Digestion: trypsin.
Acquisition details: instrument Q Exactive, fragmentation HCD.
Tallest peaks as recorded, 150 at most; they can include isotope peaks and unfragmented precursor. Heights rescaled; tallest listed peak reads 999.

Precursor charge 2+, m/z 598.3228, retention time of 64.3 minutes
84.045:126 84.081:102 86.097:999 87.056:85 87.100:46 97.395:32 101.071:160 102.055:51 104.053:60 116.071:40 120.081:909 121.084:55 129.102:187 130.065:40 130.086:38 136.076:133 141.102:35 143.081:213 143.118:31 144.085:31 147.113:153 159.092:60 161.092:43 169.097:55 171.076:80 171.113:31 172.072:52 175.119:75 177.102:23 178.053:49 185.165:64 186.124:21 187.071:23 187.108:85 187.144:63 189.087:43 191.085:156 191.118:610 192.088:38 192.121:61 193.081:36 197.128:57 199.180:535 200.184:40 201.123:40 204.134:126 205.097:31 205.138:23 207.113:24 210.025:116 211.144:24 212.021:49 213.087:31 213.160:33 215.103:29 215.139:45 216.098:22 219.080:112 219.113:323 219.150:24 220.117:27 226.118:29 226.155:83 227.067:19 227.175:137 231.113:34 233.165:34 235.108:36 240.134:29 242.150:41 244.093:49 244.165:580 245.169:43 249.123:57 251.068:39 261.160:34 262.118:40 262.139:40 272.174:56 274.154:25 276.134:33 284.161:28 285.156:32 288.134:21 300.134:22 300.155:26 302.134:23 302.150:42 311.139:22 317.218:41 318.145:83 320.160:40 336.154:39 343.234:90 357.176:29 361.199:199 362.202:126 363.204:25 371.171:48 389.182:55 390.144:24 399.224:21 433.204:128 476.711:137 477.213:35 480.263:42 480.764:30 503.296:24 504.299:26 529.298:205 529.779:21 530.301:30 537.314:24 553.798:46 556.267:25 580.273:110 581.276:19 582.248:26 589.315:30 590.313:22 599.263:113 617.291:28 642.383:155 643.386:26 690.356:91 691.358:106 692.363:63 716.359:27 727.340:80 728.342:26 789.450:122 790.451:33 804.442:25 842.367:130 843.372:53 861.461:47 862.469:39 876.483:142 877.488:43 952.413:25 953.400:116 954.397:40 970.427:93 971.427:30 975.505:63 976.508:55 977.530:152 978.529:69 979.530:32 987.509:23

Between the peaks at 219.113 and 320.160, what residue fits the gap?
The distance between the peaks is 101.047, which fits the residue mass of threonine (T), 101.048.

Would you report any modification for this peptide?
No modification to report.

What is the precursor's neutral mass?
The expression (m/z − 1.00728) × 2 evaluates to 1194.631 Da.

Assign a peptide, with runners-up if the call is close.
AFTSFIGEVPK
ID confidence: 99%

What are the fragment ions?
84.045 → imm E-H2O
84.081 → imm K-NH3
86.097 → imm L/I
87.100 → imm L/I iso1
102.055 → imm E
120.081 → imm F
121.084 → imm F iso1
129.102 → y1-H2O+
130.086 → y1-NH3+
143.118 → int IG-CO
147.113 → y1+
161.092 → int TS-CO
171.076 → int TS-H2O
171.113 → int IG
187.071 → int GE
189.087 → int TS
191.118 → a2+
192.121 → a2+ iso1
197.128 → int VP
207.113 → int SF-CO
219.113 → b2+
220.117 → b2+ iso1
226.155 → y2-H2O+
231.113 → int FT-H2O
233.165 → int FI-CO
235.108 → int SF
244.165 → y2+
245.169 → y2+ iso1
249.123 → int FT
261.160 → int FI
300.155 → int IGE
302.150 → b3-H2O+
318.145 → int FTS-H2O
320.160 → b3+
336.154 → int FTS
343.234 → y3+
389.182 → b4-H2O+
399.224 → int IGEV
480.263 → y9-H2O++
480.764 → y9-H2O++ iso1
529.298 → y5+
530.301 → y5+ iso1
553.798 → y10-H2O++
589.315 → prec-H2O++
642.383 → y6+
643.386 → y6+ iso1
789.450 → y7+
790.451 → y7+ iso1
876.483 → y8+
877.488 → y8+ iso1
977.530 → y9+
978.529 → y9+ iso1
979.530 → y9+ iso2

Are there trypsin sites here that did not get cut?
Zero.

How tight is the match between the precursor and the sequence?
Calc. m/z 598.3215, error +2.1 ppm.

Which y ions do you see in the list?
y1, y2, y3, y5, y6, y7, y8 and y9.